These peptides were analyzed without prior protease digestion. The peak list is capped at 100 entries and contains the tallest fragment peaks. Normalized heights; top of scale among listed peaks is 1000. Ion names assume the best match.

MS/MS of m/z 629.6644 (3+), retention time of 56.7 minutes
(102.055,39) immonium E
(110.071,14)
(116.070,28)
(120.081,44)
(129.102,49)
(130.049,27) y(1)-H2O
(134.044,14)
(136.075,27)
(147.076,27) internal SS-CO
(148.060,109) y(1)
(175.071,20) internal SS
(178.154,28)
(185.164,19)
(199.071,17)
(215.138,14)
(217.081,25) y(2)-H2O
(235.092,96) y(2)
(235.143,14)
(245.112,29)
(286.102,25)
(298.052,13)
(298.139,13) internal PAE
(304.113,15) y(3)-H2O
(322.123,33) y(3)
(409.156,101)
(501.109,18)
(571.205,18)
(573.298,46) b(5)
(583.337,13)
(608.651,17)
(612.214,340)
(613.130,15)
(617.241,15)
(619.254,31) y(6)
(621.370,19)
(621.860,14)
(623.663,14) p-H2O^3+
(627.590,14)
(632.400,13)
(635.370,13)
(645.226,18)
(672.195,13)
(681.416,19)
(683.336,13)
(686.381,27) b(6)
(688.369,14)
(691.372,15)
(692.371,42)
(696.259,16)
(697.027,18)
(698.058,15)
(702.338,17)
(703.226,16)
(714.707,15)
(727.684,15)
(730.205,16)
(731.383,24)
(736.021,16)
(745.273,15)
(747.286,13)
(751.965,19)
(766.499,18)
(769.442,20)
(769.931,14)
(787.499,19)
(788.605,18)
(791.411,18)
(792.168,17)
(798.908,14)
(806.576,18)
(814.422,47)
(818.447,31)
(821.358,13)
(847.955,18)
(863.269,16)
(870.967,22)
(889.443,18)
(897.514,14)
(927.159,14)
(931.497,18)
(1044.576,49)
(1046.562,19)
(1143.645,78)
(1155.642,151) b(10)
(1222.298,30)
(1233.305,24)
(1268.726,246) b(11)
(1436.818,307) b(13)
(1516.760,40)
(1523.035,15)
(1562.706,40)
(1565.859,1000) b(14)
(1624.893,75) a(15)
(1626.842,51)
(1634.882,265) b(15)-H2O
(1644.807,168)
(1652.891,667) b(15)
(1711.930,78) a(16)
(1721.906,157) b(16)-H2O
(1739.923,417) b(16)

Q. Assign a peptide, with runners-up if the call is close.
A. RSLSELEALRLPAESSE 0.99

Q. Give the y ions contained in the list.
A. y1, y2, y3 and y6.